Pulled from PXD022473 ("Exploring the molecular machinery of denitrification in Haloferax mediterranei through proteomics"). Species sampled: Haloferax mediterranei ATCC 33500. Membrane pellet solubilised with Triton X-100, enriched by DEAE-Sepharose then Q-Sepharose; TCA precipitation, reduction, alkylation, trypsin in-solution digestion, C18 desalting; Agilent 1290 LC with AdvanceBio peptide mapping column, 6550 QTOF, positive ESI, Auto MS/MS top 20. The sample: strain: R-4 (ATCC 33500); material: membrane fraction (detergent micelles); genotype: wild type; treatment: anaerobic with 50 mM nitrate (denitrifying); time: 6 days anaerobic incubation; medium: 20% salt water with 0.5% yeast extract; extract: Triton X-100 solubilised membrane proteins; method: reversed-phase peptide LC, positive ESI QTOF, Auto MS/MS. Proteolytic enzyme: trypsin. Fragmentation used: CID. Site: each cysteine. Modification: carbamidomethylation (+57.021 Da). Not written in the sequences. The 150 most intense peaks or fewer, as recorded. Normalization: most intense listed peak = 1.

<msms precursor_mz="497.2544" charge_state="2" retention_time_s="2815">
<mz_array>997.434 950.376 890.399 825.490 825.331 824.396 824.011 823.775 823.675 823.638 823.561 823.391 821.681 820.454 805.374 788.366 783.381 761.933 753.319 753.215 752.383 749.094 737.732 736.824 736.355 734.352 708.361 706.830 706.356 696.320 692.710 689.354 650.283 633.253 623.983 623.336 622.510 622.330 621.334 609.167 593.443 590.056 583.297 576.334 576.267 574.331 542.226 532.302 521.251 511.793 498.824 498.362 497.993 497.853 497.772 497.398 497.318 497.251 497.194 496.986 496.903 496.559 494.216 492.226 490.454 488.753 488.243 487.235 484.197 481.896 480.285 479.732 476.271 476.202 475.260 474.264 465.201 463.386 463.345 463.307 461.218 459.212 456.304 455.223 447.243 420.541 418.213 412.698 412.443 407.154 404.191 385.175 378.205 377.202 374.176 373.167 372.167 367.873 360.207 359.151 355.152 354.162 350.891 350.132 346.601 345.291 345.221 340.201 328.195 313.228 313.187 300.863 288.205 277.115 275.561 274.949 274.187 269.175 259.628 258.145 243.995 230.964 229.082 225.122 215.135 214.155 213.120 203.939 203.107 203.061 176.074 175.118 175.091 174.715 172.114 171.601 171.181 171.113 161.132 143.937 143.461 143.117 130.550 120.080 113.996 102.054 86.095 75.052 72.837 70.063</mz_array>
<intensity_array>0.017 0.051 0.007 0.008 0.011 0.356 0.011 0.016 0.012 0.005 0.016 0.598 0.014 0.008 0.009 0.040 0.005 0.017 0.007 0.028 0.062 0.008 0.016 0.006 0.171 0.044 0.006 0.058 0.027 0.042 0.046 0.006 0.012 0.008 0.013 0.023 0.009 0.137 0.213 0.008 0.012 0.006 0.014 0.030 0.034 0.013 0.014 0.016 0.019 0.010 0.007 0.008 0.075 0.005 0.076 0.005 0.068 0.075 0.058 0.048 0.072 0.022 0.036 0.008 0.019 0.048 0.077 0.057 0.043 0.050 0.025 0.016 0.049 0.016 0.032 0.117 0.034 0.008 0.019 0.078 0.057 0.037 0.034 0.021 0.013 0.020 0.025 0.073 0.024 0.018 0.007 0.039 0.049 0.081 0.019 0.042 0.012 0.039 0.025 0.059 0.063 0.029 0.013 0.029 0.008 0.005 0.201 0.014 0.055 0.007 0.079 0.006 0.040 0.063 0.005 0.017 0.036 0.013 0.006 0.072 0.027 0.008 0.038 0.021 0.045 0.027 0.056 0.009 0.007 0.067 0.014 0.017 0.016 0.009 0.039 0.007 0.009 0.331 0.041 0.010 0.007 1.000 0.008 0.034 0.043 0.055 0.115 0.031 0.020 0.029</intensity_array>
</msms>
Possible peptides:
1) GISDFEAVR | 0.99
PTMs: none
Chemical formula: C43H68N12O15
Explained intensity: 47%
Source protein: Tat pathway signal protein (HFX_1249, I3R402)
Position in protein: 368-376
Organism: Haloferax mediterranei
Assignments:
175.118  y1
274.187  y2
345.221  y3
474.264  y4
621.334  y5
736.355  y6
823.391  y7
171.113  b2
258.145  b3
373.167  b4
328.195  y3-NH3
805.374  y7-H2O
143.117  a2
488.243  prec-H2O²⁺
497.251  prec²⁺
277.115  internal-FE
350.132  internal-SDF
86.095  immonium L/I
102.054  immonium E
120.080  immonium F
172.114  b2+i